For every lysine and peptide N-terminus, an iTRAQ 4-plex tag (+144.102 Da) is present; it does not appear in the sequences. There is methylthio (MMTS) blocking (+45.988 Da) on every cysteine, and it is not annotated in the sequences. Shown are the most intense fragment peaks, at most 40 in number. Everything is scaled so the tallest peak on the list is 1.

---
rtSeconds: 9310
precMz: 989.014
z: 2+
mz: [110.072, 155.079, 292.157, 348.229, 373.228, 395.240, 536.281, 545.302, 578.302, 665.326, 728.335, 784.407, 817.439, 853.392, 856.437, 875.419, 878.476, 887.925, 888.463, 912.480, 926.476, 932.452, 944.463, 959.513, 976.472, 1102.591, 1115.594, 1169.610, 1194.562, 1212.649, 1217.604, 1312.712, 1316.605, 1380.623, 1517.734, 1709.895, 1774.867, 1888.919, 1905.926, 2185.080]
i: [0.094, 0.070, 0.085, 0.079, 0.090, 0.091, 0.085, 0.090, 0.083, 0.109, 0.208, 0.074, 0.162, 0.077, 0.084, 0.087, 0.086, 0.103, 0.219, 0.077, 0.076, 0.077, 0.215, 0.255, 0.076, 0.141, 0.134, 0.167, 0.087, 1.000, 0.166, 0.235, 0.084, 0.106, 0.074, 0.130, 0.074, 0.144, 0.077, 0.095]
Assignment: VEYEPLPFVVDLEGAR
Estimated confidence: fairly confident, 90%
Monoisotopic mass: 1976.0377 Da; Bond coverage: 4 of 15; Taxon: Acidithiobacillus ferrooxidans; Measured neutral mass: 1976.013 Da; Residues whose order the peaks leave open: V1-Y3, P5-L6, P7-D11, L12-R16
Fragment assignments:
| m/z | ion |
|---|---|
| 536.281 | b3 |
| 545.302 | y5 |
| 665.326 | b4 |
| 1102.591 | y10 |
| 1312.712 | y12 |

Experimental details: Source species: Acidithiobacillus ferrooxidans ATCC 53993. Proteins were proteolysed with trypsin. Spectra were acquired on TripleTOF 5600.